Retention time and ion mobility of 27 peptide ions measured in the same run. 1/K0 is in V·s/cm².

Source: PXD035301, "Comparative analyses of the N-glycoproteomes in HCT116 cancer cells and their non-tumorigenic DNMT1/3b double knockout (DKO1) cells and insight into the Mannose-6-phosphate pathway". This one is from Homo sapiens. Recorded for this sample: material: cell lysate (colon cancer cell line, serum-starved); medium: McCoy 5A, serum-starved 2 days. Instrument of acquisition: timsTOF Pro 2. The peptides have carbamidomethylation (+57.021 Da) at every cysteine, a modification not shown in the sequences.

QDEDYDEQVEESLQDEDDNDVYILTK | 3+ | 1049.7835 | 42.3 min | 1.067
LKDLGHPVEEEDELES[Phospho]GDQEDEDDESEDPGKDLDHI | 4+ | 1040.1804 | 31.6 min | 0.925
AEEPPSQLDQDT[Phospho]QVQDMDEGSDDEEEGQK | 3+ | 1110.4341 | 28.2 min | 1.044
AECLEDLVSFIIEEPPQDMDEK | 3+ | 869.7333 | 50.9 min | 0.965
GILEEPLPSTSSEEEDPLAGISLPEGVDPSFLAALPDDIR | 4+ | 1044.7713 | 52.1 min | 1.203
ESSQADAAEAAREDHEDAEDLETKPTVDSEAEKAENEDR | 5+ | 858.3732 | 20.7 min | 1.055
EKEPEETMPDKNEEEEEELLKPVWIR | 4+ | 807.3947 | 34.8 min | 1.033
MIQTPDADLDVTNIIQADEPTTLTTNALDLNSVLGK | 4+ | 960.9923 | 50.8 min | 1.122
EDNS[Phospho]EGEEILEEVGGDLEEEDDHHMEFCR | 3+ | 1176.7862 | 44.9 min | 1.090
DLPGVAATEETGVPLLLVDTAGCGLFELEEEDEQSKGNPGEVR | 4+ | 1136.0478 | 51.6 min | 1.240
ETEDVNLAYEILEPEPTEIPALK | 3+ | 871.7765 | 49.4 min | 0.964
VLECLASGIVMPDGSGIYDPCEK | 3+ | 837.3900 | 44.0 min | 0.958
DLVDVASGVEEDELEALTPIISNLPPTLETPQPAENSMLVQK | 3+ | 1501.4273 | 53.2 min | 1.253
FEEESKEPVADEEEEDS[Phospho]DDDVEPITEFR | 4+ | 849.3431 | 35.3 min | 0.948
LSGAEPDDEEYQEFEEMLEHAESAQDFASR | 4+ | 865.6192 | 48.6 min | 1.017
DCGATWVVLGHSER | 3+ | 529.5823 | 26.9 min | 0.815
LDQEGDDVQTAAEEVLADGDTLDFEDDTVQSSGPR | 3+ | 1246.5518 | 48.8 min | 1.148
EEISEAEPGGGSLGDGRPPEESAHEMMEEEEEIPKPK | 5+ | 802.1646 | 31.0 min | 1.049
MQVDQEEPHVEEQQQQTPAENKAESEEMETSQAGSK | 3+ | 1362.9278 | 20.1 min | 1.122
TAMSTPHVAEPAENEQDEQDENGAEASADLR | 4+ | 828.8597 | 23.6 min | 0.943
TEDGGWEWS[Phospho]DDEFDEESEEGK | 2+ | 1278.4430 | 39.7 min | 1.240
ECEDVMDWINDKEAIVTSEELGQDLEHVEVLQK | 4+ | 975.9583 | 49.8 min | 1.176
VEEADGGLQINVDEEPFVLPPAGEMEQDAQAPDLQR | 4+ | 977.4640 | 48.7 min | 1.151
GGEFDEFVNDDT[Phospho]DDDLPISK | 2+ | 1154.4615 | 42.5 min | 1.213
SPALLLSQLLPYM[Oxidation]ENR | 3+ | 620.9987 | 48.3 min | 0.871
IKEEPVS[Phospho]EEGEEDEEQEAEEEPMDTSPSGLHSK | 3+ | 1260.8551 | 24.9 min | 1.082
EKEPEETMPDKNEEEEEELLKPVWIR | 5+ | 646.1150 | 34.8 min | 0.951